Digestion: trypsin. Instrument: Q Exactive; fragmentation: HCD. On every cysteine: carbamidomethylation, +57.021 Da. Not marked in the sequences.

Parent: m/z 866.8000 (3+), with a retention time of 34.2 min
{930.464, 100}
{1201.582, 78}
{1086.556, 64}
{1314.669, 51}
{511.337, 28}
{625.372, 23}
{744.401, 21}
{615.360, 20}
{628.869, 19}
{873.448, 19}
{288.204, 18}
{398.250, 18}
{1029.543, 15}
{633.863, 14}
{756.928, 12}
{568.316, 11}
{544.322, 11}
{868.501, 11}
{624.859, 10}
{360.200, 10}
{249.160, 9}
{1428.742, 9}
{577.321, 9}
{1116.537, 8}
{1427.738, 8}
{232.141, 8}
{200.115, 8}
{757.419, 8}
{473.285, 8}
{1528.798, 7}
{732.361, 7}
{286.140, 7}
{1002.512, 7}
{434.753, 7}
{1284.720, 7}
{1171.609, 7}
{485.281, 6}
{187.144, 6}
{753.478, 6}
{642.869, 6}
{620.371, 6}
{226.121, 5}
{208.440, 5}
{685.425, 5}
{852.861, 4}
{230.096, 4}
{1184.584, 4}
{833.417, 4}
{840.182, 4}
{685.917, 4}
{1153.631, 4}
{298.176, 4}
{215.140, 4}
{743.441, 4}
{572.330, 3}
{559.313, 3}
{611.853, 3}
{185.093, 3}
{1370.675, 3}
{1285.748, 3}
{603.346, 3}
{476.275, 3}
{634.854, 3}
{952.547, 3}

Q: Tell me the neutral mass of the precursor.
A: With 1.00728 as the proton mass, (m/z − 1.00728) × 3 = 2597.378 Da.

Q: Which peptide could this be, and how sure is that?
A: [+43.0058]-RVVINKDTTTIIDGVGEEAAIQGR
Probability: 85%
Lower-ranked matches: none in contention

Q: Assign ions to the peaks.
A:
| m/z | ion |
|---|---|
| 232.141 | y2 |
| 360.200 | y3 |
| 473.285 | y4 |
| 544.322 | y5 |
| 615.360 | y6 |
| 744.401 | y7 |
| 873.448 | y8 |
| 930.464 | y9 |
| 1029.543 | y10 |
| 1086.556 | y11 |
| 1201.582 | y12 |
| 1314.669 | y13 |
| 1427.738 | y14 |
| 1528.798 | y15 |
| 200.115 | b1 |
| 398.250 | b3 |
| 511.337 | b4 |
| 625.372 | b5 |
| 753.478 | b6 |
| 868.501 | b7 |
| 434.753 | b7++ |
| 485.281 | b8++ |
| 1284.720 | b11 |
| 642.869 | b11++ |
| 756.928 | b13++ |
| 476.275 | b8-H2O++ |
| 1153.631 | b10-H2O |
| 577.321 | b10-H2O++ |
| 633.863 | b11-H2O++ |
| 187.144 | internal-TI-CO |
| 215.140 | internal-TI |
| 286.140 | internal-IDG |
| 1428.742 | y14 13C |

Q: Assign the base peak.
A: That peak, m/z 930.464, is y9: the last 9 residues (GEEAAIQGR), charge 1+.